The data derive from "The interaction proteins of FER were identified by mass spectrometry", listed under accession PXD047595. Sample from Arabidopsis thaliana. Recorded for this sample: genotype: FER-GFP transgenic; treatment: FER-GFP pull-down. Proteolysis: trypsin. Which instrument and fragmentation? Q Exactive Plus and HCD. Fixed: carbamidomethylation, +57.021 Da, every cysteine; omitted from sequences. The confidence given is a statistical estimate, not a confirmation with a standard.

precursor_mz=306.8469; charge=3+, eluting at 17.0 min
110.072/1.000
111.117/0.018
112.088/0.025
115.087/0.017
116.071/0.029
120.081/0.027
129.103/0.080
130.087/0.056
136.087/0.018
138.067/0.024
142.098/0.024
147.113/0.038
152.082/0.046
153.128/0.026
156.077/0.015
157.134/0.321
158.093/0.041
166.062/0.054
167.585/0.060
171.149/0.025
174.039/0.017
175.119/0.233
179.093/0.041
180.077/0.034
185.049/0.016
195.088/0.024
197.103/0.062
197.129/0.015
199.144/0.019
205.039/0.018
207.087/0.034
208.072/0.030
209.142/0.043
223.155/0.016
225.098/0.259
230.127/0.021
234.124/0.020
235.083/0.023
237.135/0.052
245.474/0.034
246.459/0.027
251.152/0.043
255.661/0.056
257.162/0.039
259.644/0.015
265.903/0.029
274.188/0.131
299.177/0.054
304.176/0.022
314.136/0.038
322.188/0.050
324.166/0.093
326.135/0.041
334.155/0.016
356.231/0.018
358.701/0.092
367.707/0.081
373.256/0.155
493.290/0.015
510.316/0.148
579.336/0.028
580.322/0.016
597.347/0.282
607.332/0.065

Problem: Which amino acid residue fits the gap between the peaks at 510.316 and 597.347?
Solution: Taking the difference yields 87.031, in agreement with serine (S), residue mass 87.032.

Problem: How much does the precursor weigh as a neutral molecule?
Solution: From (m/z − 1.00728) × 3 we get 917.519 Da.

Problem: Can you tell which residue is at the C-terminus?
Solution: Arginine, written R.

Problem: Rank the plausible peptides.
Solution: AIHSHVVR
How sure: firm, 99%

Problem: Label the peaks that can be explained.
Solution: {"110.072": "immonium H", "112.088": "immonium R-NH3", "157.134": "a2+", "158.093": "y1-NH3+", "171.149": "int VV-CO", "175.119": "y1+", "197.103": "int HS-CO", "199.144": "int VV", "207.087": "int HS-H2O", "209.142": "int HV-CO", "223.155": "int IH-CO", "225.098": "int HS", "237.135": "int HV", "245.474": "y6+++", "251.152": "int IH", "255.661": "y4++", "257.162": "y2-NH3+", "274.188": "y2+", "299.177": "y5++", "304.176": "b3-H2O+", "322.188": "b3+", "324.166": "int SHV", "356.231": "y3-NH3+", "358.701": "y6-H2O++", "367.707": "y6++", "373.256": "y3+", "493.290": "y4-NH3+", "510.316": "y4+", "579.336": "y5-H2O+", "580.322": "y5-NH3+", "597.347": "y5+"}